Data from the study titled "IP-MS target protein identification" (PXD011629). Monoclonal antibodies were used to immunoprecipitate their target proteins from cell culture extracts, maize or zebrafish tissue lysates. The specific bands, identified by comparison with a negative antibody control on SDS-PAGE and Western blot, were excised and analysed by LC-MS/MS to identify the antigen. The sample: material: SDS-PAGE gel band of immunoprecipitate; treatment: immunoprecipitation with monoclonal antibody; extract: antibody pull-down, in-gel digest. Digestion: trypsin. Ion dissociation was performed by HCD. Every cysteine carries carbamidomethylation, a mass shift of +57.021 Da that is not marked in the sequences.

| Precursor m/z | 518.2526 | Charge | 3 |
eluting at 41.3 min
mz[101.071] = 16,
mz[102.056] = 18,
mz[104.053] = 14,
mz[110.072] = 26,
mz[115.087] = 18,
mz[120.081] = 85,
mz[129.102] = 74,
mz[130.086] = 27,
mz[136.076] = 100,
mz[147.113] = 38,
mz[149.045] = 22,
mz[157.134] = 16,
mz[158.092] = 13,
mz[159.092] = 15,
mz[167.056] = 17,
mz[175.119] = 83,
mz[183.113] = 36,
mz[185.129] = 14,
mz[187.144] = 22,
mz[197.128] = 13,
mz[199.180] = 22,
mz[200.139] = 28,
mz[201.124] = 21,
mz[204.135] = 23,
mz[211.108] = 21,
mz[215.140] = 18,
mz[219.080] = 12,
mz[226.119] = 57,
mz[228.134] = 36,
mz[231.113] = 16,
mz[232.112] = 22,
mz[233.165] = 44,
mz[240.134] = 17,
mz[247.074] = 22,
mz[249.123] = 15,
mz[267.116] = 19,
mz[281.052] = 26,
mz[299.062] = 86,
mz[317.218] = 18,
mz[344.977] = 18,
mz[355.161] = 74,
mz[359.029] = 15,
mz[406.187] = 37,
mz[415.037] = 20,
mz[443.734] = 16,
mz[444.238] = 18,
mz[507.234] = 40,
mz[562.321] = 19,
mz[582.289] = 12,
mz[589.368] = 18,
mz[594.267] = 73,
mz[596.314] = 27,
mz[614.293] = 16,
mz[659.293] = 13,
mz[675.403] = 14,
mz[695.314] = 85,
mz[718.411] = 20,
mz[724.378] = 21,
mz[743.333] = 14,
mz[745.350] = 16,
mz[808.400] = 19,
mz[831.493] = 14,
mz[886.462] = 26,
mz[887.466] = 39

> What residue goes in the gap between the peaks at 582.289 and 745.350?
The gap is 163.061, which matches tyrosine (Y), residue mass 163.063.

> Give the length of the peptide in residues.
It contains 13 residues.

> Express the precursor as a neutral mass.
The expression (m/z − 1.00728) × 3 evaluates to 1551.736 Da.

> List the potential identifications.
LNPQEYLTSTACR
Estimated probability: 99%
Alternative assignments: none

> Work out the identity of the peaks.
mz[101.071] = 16 immonium Q,
mz[102.056] = 18 immonium E,
mz[104.053] = 14 ?,
mz[110.072] = 26 ?,
mz[115.087] = 18 ?,
mz[120.081] = 85 ?,
mz[129.102] = 74 ?,
mz[130.086] = 27 ?,
mz[136.076] = 100 immonium Y,
mz[147.113] = 38 ?,
mz[149.045] = 22 ?,
mz[157.134] = 16 ?,
mz[158.092] = 13 y1-17,
mz[159.092] = 15 ?,
mz[167.056] = 17 ?,
mz[175.119] = 83 y1,
mz[183.113] = 36 ?,
mz[185.129] = 14 ?,
mz[187.144] = 22 ?,
mz[197.128] = 13 ?,
mz[199.180] = 22 ?,
mz[200.139] = 28 a2,
mz[201.124] = 21 ?,
mz[204.135] = 23 ?,
mz[211.108] = 21 b2-17,
mz[215.140] = 18 ?,
mz[219.080] = 12 ?,
mz[226.119] = 57 ?,
mz[228.134] = 36 b2,
mz[231.113] = 16 ?,
mz[232.112] = 22 ?,
mz[233.165] = 44 ?,
mz[240.134] = 17 ?,
mz[247.074] = 22 ?,
mz[249.123] = 15 ?,
mz[267.116] = 19 ?,
mz[281.052] = 26 ?,
mz[299.062] = 86 ?,
mz[317.218] = 18 ?,
mz[344.977] = 18 ?,
mz[355.161] = 74 internal PQE,
mz[359.029] = 15 ?,
mz[406.187] = 37 y3,
mz[415.037] = 20 ?,
mz[443.734] = 16 ?,
mz[444.238] = 18 ?,
mz[507.234] = 40 y4,
mz[562.321] = 19 ?,
mz[582.289] = 12 b5,
mz[589.368] = 18 ?,
mz[594.267] = 73 y5,
mz[596.314] = 27 ?,
mz[614.293] = 16 ?,
mz[659.293] = 13 ?,
mz[675.403] = 14 ?,
mz[695.314] = 85 y6,
mz[718.411] = 20 ?,
mz[724.378] = 21 ?,
mz[743.333] = 14 ?,
mz[745.350] = 16 b6,
mz[808.400] = 19 y7,
mz[831.493] = 14 ?,
mz[886.462] = 26 ?,
mz[887.466] = 39 ?

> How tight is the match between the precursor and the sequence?
Calculation gives m/z 518.2523, hence an error of +0.5 ppm.